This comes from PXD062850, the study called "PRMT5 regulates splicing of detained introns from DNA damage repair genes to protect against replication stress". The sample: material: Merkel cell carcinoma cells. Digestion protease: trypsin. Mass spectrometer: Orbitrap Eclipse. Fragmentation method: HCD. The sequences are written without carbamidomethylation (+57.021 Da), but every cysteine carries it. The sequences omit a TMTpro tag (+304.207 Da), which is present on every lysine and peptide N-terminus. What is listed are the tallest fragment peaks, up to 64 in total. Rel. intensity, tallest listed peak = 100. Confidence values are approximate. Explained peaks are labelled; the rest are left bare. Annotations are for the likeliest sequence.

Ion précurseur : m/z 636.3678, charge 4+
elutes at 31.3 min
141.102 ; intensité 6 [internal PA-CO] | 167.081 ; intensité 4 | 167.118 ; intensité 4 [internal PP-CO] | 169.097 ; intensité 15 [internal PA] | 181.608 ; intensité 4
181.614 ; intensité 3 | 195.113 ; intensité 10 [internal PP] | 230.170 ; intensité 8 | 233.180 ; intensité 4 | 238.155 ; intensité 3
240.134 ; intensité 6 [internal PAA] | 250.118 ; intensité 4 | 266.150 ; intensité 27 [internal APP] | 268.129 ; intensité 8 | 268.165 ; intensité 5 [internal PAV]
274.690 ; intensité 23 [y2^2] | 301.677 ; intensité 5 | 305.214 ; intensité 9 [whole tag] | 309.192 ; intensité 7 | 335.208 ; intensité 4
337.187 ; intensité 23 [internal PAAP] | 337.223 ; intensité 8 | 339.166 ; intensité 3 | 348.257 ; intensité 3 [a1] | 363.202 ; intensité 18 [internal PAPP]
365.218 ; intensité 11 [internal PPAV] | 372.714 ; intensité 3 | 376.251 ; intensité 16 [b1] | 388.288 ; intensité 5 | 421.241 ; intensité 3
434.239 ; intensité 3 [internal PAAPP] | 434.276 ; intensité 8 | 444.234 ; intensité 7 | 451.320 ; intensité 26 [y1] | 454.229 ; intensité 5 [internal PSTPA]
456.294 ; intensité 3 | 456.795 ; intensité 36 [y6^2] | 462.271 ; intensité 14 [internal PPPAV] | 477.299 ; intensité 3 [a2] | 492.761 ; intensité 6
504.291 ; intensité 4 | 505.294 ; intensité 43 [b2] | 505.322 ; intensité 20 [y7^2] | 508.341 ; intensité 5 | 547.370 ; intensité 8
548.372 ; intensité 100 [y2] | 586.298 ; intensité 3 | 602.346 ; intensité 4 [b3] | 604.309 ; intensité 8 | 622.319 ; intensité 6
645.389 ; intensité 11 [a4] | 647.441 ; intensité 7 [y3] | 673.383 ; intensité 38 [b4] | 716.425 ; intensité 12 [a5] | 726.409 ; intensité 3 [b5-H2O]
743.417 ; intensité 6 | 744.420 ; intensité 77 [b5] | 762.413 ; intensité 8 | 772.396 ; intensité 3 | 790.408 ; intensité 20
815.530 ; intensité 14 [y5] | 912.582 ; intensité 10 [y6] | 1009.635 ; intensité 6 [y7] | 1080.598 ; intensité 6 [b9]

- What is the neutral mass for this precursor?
  2541.442 Da, obtained as 4 × (m/z − 1.00728).

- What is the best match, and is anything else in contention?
  AEPAAPPAAPSTPAPPPAVPK
Match probability: 0.99
Other contenders: n/a